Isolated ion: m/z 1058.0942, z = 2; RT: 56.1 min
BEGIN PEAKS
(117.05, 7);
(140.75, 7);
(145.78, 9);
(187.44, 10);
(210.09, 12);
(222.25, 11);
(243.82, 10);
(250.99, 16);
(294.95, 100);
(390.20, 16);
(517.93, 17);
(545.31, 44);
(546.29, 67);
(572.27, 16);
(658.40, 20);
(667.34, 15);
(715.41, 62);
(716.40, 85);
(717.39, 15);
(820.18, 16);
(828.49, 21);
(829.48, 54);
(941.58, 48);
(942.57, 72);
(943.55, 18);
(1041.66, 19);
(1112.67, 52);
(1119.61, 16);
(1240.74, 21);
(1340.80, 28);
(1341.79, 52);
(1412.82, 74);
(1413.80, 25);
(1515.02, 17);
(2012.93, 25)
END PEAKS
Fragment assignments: y4 at 390.20, y6 at 546.29, y8 at 716.40, y9 at 829.48, y10 at 942.57, y12 at 1112.67, y13 at 1240.74, y14 at 1341.79, y15 at 1412.82, b7-H2O at 572.27
Match: ASSLSGSLATQAVLLGIGVGN[+0.9840]AK (confidence 90%)
Modifications: deamidation on N21 | Elemental formula: C91H159N25O32 | Monoisotopic mass: 2114.1583 Da | Mass error: +7.3 ppm | Protein: RUS family member 1 (RUSF1, Q96GQ5) | Species: Homo sapiens | Observed mass: 2114.174 Da | Residues whose order the peaks leave open: A1-L8, A12-V13, G16-I17, G18-V19, G20-K23

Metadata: Species sampled: Homo sapiens. Fragmentation method: HCD.